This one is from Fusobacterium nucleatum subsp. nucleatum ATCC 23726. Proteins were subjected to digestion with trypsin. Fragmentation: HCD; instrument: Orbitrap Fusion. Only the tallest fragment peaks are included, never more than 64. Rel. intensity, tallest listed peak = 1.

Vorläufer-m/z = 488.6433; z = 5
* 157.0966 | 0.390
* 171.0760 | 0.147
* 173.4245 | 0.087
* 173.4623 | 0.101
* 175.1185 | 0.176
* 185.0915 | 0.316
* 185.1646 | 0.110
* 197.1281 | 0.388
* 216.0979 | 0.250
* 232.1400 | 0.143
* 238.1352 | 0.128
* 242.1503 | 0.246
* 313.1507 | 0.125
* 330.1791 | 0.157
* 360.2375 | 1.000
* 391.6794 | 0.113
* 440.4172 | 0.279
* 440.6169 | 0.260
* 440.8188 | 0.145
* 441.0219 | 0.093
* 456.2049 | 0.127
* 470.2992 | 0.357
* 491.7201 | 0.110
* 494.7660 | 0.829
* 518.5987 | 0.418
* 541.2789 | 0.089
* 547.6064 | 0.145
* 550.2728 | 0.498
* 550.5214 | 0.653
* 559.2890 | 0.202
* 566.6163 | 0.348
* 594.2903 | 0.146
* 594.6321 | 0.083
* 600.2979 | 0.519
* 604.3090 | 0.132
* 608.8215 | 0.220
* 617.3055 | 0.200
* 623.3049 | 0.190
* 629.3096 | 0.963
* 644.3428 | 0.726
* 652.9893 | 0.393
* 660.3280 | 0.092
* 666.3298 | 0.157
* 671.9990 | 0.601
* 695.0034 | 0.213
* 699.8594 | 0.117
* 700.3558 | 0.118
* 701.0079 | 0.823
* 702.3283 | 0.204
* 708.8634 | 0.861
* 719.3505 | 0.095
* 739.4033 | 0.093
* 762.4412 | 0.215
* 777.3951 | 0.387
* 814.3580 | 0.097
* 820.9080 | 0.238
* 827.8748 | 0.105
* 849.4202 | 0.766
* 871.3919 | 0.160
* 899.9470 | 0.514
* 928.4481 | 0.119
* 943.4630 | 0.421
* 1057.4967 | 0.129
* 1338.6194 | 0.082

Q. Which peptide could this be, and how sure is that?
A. AAVPSGASTGSHEAVELRDEDKGR (99%)

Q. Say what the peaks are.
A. 175.1185 y1, 232.1400 y2, 360.2375 y3, 238.1352 y4++, 604.3090 y5, 494.7660 y8++, 330.1791 y8+++, 559.2890 y9++, 608.8215 y10++, 644.3428 y11++, 708.8634 y12++, 777.3951 y13++, 518.5987 y13+++, 820.9080 y14++, 547.6064 y14+++, 849.4202 y15++, 566.6163 y15+++, 899.9470 y16++, 600.2979 y16+++, 943.4630 y17++, 629.3096 y17+++, 652.9893 y18+++, 671.9990 y19+++, 701.0079 y20+++, 440.4172 y21^5, 242.1503 b3, 699.8594 y12-H2O++, 700.3558 y12-NH3++, 157.0966 internal-PS-CO, 185.0915 internal-PS, 197.1281 internal-VP, 216.0979 internal-SGA, 313.1507 internal-PSGA, 440.6169 y21^5 isotope, 440.8188 y21^5 2nd isotope, 441.0219 y21^5 3rd isotope